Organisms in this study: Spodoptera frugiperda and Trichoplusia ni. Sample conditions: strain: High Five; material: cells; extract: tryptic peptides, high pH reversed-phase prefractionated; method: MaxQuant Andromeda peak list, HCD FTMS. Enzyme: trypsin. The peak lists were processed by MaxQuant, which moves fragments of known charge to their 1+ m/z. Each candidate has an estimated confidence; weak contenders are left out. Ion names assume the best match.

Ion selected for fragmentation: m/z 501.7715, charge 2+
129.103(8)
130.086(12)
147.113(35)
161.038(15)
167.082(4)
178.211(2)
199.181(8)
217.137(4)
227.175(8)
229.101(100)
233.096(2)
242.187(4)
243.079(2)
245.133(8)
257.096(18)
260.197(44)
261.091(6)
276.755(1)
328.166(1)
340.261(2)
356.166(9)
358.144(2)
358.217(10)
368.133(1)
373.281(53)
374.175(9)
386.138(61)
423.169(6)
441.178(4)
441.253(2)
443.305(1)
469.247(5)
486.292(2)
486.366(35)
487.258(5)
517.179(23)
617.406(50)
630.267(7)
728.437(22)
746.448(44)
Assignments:
129.103 → y1-H2O
130.086 → y1-NH3
147.113 → y1
199.181 → internal IL-CO
217.137 → internal MI-CO
227.175 → internal IL
229.101 → a2
233.096 → internal EM-CO
242.187 → y2-H2O
243.079 → internal EM-H2O
245.133 → internal MI
257.096 → b2
260.197 → y2
261.091 → internal EM
340.261 → internal ILL
356.166 → internal IEM-H2O
358.144 → a3
358.217 → internal MIL
373.281 → y3
374.175 → internal IEM
386.138 → b3
486.366 → y4
487.258 → internal IEMI
517.179 → b4
617.406 → y5
630.267 → b5
728.437 → y6-H2O
746.448 → y6
Candidates:
* C[Pyro-carbamidomethyl]IEMILLK	more likely than not
Precursor neutral mass: 1001.528 Da